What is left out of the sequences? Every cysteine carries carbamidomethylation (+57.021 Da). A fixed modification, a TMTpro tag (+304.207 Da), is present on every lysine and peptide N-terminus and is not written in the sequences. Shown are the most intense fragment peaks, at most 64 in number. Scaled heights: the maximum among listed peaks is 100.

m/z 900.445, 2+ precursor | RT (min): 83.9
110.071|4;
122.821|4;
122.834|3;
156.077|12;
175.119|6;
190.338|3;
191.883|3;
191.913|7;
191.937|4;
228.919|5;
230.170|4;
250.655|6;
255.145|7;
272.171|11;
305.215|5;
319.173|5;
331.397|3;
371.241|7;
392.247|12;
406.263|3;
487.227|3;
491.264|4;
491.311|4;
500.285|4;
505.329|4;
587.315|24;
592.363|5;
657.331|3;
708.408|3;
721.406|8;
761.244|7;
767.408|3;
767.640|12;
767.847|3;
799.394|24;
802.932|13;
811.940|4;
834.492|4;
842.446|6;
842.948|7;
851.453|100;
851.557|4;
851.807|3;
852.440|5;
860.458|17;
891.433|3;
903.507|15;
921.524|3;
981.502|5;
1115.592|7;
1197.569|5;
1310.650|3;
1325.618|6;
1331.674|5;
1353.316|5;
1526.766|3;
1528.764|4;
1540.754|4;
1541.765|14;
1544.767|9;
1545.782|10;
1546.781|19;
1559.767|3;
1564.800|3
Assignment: SISELS[Phospho]PDSEVPR 99%
Elemental formula: C67[13C]7H124N17[15N]2O30P
Monoisotopic mass: 1798.8675 Da
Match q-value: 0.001
Taxon: Mus musculus
Fragment matches: 175.119 y1; 255.145 y2-NH3; 272.171 y2; 305.215 tag ion; 371.241 y3; 392.247 b1; 500.285 y4; 505.329 b2; 587.315 y5; 592.363 b3; 721.406 b4; 799.394 y7; 834.492 b5; 851.453 p-H3PO4^2+; 891.433 p-H2O^2+; 903.507 b6-H3PO4; 981.502 y9-H3PO4; 1115.592 b8-H3PO4; 1197.569 y11-H3PO4; 1310.650 y12-H3PO4; 1331.674 b10-H3PO4

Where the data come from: Species of origin: Mus musculus. Experimental condition: material: whole brain; time: postnatal day 21; extract: phosphopeptide immunoaffinity enrichment. The protease used was trypsin. Acquired on Orbitrap Fusion with HCD.